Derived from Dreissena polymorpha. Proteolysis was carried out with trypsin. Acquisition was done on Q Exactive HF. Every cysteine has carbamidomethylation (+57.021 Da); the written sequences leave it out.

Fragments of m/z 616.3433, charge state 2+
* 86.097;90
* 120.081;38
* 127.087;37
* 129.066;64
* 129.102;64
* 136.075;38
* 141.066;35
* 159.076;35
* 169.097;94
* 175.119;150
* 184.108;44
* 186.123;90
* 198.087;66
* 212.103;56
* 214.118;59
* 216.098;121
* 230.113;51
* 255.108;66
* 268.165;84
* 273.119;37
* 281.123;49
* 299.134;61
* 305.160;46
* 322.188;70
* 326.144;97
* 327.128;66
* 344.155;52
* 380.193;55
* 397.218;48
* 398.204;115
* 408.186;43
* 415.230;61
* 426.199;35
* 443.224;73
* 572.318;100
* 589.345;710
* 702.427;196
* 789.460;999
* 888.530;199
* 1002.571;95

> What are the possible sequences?
1. AGTNVSLPAVFR (0.99)

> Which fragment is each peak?
y1 at 175.12, y2 at 322.19, y5 at 589.35, y6 at 702.43, y7 at 789.46, y8 at 888.53, y9 at 1002.57, b2 at 129.07, b3 at 230.11, b4 at 344.16, b5 at 443.22, y2-NH3 at 305.16, y5-NH3 at 572.32, b3-H2O at 212.10, b4-H2O at 326.14, b4-NH3 at 327.13, b5-NH3 at 426.20, a5 at 415.23, GT-H2O internal at 141.07, GT internal at 159.08, PA internal at 169.10, NV-CO internal at 186.12, TN-H2O internal at 198.09, NV internal at 214.12, TN internal at 216.10, GTN-H2O internal at 255.11, PAV internal at 268.17, GTN internal at 273.12, imm. L/I at 86.10, imm. F at 120.08

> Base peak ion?
m/z 789.460 is identified as y7, representing the last 7 residues (SLPAVFR), charge 1+.